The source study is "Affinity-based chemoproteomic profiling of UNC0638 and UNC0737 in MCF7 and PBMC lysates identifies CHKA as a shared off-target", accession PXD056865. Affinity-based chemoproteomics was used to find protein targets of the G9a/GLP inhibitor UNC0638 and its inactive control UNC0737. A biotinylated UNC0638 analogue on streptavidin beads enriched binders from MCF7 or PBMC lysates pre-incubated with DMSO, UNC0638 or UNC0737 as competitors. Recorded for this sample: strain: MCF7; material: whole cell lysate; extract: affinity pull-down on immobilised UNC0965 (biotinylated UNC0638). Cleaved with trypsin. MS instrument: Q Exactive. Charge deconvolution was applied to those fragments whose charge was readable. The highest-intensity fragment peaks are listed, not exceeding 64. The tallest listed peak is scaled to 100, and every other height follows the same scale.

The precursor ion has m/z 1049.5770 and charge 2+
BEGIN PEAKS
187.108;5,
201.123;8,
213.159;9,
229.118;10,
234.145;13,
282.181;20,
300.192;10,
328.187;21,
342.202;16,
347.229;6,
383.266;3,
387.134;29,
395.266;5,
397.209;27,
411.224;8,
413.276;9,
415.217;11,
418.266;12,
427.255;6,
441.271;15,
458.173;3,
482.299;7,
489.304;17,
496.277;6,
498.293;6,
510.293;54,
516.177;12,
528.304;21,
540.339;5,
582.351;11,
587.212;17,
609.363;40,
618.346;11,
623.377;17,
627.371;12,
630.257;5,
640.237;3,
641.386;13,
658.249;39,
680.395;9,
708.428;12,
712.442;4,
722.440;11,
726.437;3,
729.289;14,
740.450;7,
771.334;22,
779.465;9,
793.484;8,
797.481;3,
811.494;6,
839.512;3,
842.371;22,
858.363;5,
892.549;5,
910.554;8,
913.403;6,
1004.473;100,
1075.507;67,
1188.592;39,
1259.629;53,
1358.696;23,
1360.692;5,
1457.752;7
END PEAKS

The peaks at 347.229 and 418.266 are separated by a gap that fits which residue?
The spacing of 71.037 matches alanine (A), whose residue mass is 71.037.

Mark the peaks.
187.108 = int SV; 201.123 = b2; 213.159 = int VL; 229.118 = int LD; 234.145 = y2; 282.181 = b3-H2O; 300.192 = b3; 328.187 = int VLD; 342.202 = int LDL; 347.229 = y3; 383.266 = int LVVA; 387.134 = int PCAD; 395.266 = b4-H2O; 413.276 = b4; 415.217 = int SVLD; 418.266 = y4; 427.255 = int DLVV; 441.271 = int VLDL; 489.304 = y5; 510.293 = b5-H2O; 516.177 = int PCADE; 528.304 = b5; 587.212 = int PCADEA; 618.346 = y6; 623.377 = b6-H2O; 641.386 = b6; 722.440 = b7-H2O; 740.450 = b7; 892.549 = b9-H2O; 910.554 = b9; 1004.473 = y10; 1075.507 = y11; 1188.592 = y12; 1259.629 = y13; 1358.696 = y14

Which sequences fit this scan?
LSVLDLVVALAPCADEAAISK - confident, 99%

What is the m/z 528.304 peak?
Identity of m/z 528.304: b5 - the first 5 residues (LSVLD), charge 1+.

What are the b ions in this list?
b2, b3, b4, b5, b6, b7 and b9.

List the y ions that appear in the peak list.
y2, y3, y4, y5, y6, y10, y11, y12, y13 and y14.

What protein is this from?
RRP12-like protein (RRP12, Q5JTH9), residues 751 to 771.